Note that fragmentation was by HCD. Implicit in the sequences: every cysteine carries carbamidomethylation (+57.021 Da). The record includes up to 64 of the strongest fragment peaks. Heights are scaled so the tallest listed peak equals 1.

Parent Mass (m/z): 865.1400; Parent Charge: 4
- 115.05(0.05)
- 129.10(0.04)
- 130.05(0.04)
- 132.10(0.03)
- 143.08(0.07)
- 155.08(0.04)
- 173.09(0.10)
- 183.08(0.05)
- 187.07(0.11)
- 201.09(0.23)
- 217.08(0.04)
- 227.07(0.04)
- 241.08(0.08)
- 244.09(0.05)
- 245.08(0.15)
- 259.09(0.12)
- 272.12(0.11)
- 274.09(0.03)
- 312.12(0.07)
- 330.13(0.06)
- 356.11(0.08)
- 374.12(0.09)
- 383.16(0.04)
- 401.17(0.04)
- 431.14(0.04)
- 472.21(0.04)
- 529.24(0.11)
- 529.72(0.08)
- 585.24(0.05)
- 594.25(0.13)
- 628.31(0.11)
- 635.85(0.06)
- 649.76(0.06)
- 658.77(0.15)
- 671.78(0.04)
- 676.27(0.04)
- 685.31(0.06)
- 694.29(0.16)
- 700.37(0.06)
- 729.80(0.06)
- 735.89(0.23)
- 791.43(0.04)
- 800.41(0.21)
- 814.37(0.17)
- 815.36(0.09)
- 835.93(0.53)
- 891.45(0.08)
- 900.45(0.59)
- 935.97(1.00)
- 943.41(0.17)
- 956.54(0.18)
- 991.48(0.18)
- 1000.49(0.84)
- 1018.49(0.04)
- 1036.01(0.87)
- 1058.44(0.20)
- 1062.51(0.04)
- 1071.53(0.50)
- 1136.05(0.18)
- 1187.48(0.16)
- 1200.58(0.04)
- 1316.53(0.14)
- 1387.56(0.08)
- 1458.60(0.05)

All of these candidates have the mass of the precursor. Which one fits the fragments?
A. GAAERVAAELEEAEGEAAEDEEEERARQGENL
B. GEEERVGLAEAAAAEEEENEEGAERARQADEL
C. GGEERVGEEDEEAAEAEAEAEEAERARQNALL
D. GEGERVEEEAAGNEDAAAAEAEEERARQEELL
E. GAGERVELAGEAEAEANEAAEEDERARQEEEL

Option C.

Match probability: 0.90
Annotation:
115.05: b2+
132.10: y1+
143.08: internal-AA
173.09: internal-EA-CO
183.08: internal-EA-H2O
187.07: internal-GE
201.09: internal-EA
217.08: internal-ED-CO
227.07: internal-ED-H2O
241.08: internal-EE-H2O
244.09: b3+
245.08: internal-ED
259.09: internal-EE
272.12: internal-EAA
312.12: internal-EEA-H2O
330.13: internal-EEA
356.11: internal-EED-H2O
374.12: internal-EED
401.17: internal-EEAA
431.14: internal-GEED
472.21: b9++
529.24: b5+
529.72: b10++
585.24: b11-H2O++
594.25: b11++
628.31: b6+
635.85: y11++
649.76: b12-H2O++
658.77: b12++
694.29: b13++
700.37: y12++
729.80: b14++
735.89: y13++
800.41: y14++
814.37: b8+
835.93: y15++
891.45: y16-H2O++
900.45: y16++
935.97: y17++
943.41: b9+
991.48: y18-H2O++
1000.49: y18++
1036.01: y19++
1058.44: b10+
1071.53: y20++
1136.05: y21++
1187.48: b11+
1200.58: y22++
1316.53: b12+
1387.56: b13+
1458.60: b14+